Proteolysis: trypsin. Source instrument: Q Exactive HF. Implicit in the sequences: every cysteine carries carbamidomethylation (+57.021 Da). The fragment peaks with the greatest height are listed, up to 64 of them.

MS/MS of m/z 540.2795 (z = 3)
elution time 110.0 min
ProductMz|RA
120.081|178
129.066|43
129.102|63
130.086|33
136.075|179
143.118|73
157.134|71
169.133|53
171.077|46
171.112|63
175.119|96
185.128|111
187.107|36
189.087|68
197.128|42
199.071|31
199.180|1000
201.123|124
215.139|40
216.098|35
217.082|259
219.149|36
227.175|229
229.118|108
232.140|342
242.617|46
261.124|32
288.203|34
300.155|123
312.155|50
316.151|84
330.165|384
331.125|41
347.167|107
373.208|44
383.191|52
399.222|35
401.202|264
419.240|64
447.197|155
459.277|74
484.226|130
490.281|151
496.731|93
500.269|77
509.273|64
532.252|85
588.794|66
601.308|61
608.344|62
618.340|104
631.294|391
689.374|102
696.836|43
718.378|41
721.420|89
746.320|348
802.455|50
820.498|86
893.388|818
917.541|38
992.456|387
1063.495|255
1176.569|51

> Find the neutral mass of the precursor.
1617.817 Da = 3 × (m/z − 1.00728).

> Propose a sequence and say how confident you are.
LITDLAVFDFHDGR - confident

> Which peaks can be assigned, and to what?
175.12: y1 | 232.14: y2 | 347.17: y3 | 484.23: y4 | 242.62: y4++ | 631.29: y5 | 316.15: y5++ | 746.32: y6 | 893.39: y7 | 447.20: y7++ | 992.46: y8 | 496.73: y8++ | 1063.50: y9 | 532.25: y9++ | 1176.57: y10 | 588.79: y10++ | 696.84: y12++ | 227.18: b2 | 199.18: a2 | 143.12: internal AV-CO | 157.13: internal LA-CO | 171.11: internal AV | 185.13: internal LA | 189.09: internal TD-CO | 197.13: internal IT-H2O | 199.07: internal TD-H2O | 201.12: internal DL-CO | 215.14: internal IT | 217.08: internal TD | 229.12: internal DL | 300.16: internal DLA | 312.16: internal ITD-H2O | 330.17: internal ITD | 399.22: internal DLAV | 401.20: internal TDLA | 120.08: Imm-F

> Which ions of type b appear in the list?
b2.

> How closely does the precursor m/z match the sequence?
Expected m/z 540.2790; deviation +1.0 ppm.

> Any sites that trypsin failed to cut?
None were missed.

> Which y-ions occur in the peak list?
y1, y2, y3, y4, y5, y6, y7, y8, y9, y10 and y12.